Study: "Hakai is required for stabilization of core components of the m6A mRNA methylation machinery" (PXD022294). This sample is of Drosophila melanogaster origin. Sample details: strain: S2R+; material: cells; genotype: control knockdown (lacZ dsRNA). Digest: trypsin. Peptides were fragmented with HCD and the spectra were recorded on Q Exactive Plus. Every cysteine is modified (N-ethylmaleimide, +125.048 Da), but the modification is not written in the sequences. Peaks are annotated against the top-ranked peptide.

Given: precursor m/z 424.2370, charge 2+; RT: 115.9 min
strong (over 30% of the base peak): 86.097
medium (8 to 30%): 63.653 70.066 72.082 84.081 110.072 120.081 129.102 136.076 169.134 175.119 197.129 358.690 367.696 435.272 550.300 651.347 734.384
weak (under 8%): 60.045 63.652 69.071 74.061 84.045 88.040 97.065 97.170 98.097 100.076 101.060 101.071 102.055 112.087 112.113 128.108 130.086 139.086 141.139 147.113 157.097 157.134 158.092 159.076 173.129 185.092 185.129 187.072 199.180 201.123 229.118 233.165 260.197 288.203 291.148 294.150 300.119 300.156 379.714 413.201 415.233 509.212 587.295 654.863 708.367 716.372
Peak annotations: no ion series assigned
Call: unidentified